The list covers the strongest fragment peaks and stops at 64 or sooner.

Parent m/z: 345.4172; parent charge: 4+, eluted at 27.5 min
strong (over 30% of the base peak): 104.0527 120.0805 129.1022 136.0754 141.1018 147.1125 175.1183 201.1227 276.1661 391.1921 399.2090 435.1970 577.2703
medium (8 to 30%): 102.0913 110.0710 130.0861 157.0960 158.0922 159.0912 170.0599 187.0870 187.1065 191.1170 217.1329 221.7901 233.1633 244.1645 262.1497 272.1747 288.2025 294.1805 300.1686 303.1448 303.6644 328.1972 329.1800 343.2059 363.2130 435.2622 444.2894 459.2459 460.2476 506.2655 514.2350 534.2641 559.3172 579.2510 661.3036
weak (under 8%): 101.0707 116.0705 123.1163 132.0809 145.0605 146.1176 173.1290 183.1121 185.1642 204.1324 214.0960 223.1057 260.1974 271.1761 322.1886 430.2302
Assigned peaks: 175.1183 -> y1 +R | 262.1497 -> y2 +S | 399.2090 -> y3 +H | 514.2350 -> y4 +D | 661.3036 -> y5 +F | 435.1970 -> b3 +YRD | 534.2641 -> b4 +V | 158.0922 -> y1-NH3 | 303.1448 -> b2-NH3 | 110.0710 -> imm(H) | 120.0805 -> imm(F) | 136.0754 -> imm(Y)
Ranked matches:
1. YRDVSPFDHSR	99%
Calculated mass: 1377.6426 Da
Cleavages seen: 7 of 10
From protein: Tyrosine-protein phosphatase non-receptor type 1 (PTPN1, P18031)
Residues: 46-56
Species: Homo sapiens
Precursor neutral mass: 1377.640 Da

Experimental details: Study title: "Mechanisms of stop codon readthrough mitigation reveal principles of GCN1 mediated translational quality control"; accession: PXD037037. Species listed for the study: Caenorhabditis elegans and Homo sapiens. Proteolytic enzyme: trypsin. The spectra come from Q Exactive HF, and fragmentation was by HCD.